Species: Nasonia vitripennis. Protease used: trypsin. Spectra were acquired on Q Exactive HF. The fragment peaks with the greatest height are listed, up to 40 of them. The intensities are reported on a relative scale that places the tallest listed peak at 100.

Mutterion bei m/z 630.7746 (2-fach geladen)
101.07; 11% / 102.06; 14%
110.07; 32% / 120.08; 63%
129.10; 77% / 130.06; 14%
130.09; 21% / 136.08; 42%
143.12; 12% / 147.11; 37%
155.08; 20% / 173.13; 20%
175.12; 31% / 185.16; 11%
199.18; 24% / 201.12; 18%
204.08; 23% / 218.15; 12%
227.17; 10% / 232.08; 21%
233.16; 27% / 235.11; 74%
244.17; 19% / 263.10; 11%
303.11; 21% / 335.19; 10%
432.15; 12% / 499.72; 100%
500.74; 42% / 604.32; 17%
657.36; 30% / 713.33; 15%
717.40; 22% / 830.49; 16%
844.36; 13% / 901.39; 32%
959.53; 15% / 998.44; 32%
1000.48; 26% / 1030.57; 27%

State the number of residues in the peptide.
The peptide is 11 residues long.

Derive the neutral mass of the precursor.
Neutral mass: 1259.535 Da; formula: (m/z − 1.00728) × 2.

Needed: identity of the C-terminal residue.
That is lysine (K).

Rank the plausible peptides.
DFPGMC[Carbamidomethyl]FASTK - 0.99

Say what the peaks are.
147.11: y1+ +K | 335.19: y3+ +ST | 713.33: y6+ +C[Carbamidomethyl]FA | 844.36: y7+ +M | 901.39: y8+ +G | 998.44: y9+ +P | 499.72: y9++ | 263.10: b2+ +DF | 129.10: y1-H2O+ | 130.09: y1-NH3+ | 235.11: a2+ | 120.08: F immonium

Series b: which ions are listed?
b2.

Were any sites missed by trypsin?
No, none.

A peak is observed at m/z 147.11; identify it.
The ion y1+ gives the peak at m/z 147.11; it corresponds to the last residue (K), charge 1+.

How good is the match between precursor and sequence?
+2.5 ppm, based on a calculated m/z of 630.7730.